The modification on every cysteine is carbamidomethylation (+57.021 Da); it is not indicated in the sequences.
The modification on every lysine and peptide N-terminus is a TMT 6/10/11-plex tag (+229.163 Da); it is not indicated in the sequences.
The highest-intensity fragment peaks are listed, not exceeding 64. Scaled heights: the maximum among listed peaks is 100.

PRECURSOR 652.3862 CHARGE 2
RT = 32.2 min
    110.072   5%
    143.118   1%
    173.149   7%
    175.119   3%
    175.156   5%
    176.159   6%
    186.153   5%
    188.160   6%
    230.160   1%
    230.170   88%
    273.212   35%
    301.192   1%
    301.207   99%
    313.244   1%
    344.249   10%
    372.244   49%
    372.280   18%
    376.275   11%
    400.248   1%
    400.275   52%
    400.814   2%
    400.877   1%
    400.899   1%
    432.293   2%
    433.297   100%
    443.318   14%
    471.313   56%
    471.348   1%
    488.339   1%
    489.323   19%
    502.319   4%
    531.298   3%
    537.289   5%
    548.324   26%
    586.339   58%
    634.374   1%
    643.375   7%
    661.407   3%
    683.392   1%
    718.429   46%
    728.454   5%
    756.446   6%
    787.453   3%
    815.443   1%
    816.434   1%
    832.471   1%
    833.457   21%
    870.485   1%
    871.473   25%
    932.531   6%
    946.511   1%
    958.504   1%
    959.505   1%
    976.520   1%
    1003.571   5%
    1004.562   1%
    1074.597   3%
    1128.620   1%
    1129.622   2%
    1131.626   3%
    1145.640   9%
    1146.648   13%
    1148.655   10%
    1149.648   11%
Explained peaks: 376.275 is y1 +K; 433.297 is y2 +G; 548.324 is y3 +D; 661.407 is y4 +I; 718.429 is y5 +G; 301.207 is b1 +A; 400.275 is b2 +V; 586.339 is b4 +GE; 756.446 is b6 +GI; 871.473 is b7 +D; 531.298 is y3-NH3; 273.212 is a1; 372.280 is a2; 728.454 is a6; 643.375 is p-H2O(2+); 230.170 is cleaved tag
Rank 1: AVGEGIDGK
Certainty: 99%
Could also be: none found
Calculated mass: 1302.7549 Da | Precursor mass error: +2.3 ppm | Neutral mass: 1302.758 Da | Order not shown by the fragments: G3-E4

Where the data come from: Origin (species): Rattus norvegicus. Digestion was done with trypsin. Spectra from Q Exactive, fragmentation method HCD.